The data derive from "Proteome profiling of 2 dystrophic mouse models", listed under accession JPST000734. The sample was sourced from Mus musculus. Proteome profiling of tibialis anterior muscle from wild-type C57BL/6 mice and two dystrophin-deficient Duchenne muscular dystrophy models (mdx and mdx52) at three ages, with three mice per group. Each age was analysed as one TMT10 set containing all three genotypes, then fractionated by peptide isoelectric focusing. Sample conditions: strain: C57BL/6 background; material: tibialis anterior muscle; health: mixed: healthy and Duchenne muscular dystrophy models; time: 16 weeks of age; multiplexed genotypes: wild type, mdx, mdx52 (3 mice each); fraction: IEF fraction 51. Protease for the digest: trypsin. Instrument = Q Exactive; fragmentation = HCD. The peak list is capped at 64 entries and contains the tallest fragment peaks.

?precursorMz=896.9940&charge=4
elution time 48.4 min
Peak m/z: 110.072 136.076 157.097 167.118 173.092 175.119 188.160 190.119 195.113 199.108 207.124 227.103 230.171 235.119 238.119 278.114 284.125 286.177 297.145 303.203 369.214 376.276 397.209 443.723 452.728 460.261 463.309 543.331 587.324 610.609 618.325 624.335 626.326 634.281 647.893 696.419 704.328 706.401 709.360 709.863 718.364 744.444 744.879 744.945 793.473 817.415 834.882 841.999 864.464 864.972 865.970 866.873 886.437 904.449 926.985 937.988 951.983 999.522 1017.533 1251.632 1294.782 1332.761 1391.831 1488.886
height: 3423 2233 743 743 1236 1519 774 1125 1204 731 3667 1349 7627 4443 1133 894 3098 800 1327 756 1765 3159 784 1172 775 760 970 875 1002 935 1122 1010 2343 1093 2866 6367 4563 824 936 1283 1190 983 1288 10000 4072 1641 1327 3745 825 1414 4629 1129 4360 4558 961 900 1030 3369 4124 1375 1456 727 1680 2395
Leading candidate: (tmt)-TEEDLSLPHPSAPEGLPPPPPK(tmt)ETFSK(tmt)
Match confidence: 99%
Alternatives: -
Mods: a TMT 6/10/11-plex tag on the N-terminus, a TMT 6/10/11-plex tag on K22 and a TMT 6/10/11-plex tag on K27; Chemical formula: C155[13C]12H261N34[15N]3O49; Calculated mass: 3583.9383 Da; Intensity explained: 73%; Bond coverage: 14 of 26; Source protein: Xin actin-binding repeat-containing protein 1 (Xirp1, O70373); Position in protein: 18-44; Neutral mass: 3583.947 Da
Assignments:
mz,ion
110.072,imm(H)
167.118,PP-CO internal
195.113,PP internal
199.108,PE-CO internal
207.124,PH-CO internal
227.103,PE internal
230.171,cleaved tag
235.119,PH internal
284.125,PEG internal
376.276,y1+
397.209,PEGL internal
460.261,b2+
463.309,y2+
626.326,b9++
647.893,y7++
696.419,y8++
704.328,b4+
709.360,b11-H2O++
709.863,b11-H2O++ isotope
718.364,b11++
744.879,b12-H2O++
744.945,y9++
793.473,y10++
817.415,b5+
841.999,y11++
886.437,b6-H2O+
904.449,b6+
951.983,b16++
999.522,b7-H2O+
1017.533,b7+
1251.632,b9+
1294.782,y7+
1391.831,y8+
1488.886,y9+